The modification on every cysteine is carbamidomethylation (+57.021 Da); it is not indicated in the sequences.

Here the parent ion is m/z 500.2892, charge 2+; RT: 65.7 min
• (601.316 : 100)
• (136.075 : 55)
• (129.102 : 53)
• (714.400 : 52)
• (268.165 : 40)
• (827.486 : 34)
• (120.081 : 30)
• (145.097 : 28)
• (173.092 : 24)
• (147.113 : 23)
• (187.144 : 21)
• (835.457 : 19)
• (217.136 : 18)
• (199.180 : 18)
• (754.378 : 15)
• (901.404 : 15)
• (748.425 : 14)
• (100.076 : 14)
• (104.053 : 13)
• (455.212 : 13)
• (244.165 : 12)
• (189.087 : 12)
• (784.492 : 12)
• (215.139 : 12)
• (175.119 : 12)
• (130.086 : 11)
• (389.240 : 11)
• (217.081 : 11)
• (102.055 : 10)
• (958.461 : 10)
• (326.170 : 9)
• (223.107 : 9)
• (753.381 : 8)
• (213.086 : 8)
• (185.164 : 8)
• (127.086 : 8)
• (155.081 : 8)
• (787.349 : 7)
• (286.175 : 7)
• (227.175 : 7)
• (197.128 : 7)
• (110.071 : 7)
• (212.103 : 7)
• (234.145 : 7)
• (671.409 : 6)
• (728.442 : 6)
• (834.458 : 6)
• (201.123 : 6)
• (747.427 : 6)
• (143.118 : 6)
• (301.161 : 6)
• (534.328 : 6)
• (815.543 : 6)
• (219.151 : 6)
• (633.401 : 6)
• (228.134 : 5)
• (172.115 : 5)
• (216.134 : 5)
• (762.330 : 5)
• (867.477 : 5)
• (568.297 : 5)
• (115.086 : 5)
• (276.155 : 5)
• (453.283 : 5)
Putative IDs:
* ATILPDLEK, confident, 99%
PTMs: none
Elemental formula: C45H78N10O15
Monoisotopic mass: 998.5648 Da
Mass error: -1.0 ppm
Intensity explained: 49%
Cleavages seen: 6 of 8
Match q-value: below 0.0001
Protein: Ribonuclease E/G (DW712_02115, A0A139LSF9)
Organism: Bacteroides intestinalis
Measured neutral mass: 998.564 Da
Fragment annotation:
immonium E: 102.055
y1-H2O: 129.102
y1-NH3: 130.086
a2: 145.097
y1: 147.113
b2-H2O: 155.081
b2: 173.092
b3-H2O: 268.165
y2: 276.155
b3: 286.175
y5++: 301.161
internal-LPD: 326.170
y3: 389.240
internal-PDLE: 455.212
y5: 601.316
y6: 714.400
y7: 827.486
b8-H2O: 835.457

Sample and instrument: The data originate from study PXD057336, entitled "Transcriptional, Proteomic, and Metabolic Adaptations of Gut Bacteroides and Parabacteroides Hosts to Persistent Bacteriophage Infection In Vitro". Digestion of the proteins employed trypsin. Peptides were fragmented with HCD and the spectra were recorded on Orbitrap Exploris 480.